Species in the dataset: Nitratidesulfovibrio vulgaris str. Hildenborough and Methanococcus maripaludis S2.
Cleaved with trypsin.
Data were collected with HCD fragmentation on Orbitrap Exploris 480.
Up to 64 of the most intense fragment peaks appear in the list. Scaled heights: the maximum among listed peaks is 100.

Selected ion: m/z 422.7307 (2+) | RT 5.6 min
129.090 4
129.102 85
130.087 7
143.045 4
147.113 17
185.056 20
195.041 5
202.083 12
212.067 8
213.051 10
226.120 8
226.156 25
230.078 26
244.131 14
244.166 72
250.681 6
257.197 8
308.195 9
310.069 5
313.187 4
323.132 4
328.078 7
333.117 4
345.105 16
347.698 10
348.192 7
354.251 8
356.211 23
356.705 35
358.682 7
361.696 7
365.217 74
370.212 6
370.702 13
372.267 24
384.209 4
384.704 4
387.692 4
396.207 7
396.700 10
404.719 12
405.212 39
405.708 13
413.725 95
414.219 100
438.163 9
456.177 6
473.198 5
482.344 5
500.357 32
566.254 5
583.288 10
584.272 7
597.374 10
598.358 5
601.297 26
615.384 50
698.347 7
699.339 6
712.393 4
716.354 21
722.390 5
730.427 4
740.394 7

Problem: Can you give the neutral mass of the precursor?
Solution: 843.447 Da; that is (m/z − 1.00728) times 2.

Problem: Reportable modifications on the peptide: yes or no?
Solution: No, none.

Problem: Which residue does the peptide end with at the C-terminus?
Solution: It is lysine (K).

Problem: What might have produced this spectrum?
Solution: {"DNDKKPK": "99%"}

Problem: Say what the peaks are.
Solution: 129.102 is y1-H2O+, 130.087 is y1-NH3+, 147.113 is y1+, 202.083 is a2+, 212.067 is b2-H2O+, 213.051 is b2-NH3+, 226.156 is y2-H2O+, 230.078 is b2+, 244.131 is internal-DK, 244.166 is y2+, 250.681 is y4++, 257.197 is internal-KK, 308.195 is y5++, 328.078 is b3-NH3+, 345.105 is b3+, 354.251 is y3-H2O+, 356.211 is y6-H2O++, 356.705 is y6-NH3++, 365.217 is y6++, 413.725 is prec-H2O++, 414.219 is prec-NH3++, 456.177 is b4-NH3+, 473.198 is b4+, 482.344 is y4-H2O+, 500.357 is y4+, 583.288 is b5-H2O+, 584.272 is b5-NH3+, 597.374 is y5-H2O+, 598.358 is y5-NH3+, 601.297 is b5+, 615.384 is y5+, 698.347 is b6+

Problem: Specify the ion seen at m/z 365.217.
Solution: The ion observed at m/z 365.217 is y6++. It represents the last 6 residues (NDKKPK), charge 2+.